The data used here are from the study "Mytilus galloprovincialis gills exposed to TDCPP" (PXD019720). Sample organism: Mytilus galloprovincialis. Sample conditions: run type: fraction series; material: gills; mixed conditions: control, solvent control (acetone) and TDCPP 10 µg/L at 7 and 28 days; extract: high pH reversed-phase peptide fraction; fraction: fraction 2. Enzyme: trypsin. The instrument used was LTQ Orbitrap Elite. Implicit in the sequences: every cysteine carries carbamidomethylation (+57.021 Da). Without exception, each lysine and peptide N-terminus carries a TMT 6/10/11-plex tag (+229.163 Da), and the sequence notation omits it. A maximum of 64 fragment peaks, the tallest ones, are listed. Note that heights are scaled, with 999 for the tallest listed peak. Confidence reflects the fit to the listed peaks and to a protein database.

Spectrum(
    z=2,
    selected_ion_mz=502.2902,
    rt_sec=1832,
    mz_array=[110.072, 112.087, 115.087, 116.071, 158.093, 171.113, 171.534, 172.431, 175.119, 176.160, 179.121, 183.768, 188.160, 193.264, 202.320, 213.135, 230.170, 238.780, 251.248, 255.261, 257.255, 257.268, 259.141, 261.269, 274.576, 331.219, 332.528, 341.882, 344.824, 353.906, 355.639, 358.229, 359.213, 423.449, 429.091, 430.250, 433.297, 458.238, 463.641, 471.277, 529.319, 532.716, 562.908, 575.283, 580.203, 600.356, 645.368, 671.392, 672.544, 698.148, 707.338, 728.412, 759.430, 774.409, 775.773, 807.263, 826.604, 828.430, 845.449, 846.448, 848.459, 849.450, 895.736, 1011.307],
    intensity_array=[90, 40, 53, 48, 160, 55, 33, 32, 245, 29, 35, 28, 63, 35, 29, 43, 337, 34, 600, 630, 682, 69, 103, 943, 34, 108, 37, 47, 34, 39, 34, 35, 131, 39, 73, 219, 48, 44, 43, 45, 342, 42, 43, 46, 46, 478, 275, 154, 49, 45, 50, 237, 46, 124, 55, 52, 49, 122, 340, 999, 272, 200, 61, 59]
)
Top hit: EAVAAGTR (very strong, 98%)
Theoretical neutral mass: 1002.5661 Da
Cleavages seen: 7 of 7
From protein: ADP-dependent glucokinase (MGAL_10B023271, A0A8B6C5E6)
Fragment assignments: 112.09: imm R-NH3, 158.09: y1-NH3+, 175.12: y1+, 230.17: tag ion, 259.14: y2-NH3+, 331.22: a1+, 359.21: b1+, 430.25: b2+, 458.24: y5-NH3+, 529.32: b3+, 600.36: b4+, 645.37: y7+, 671.39: b5+, 728.41: b6+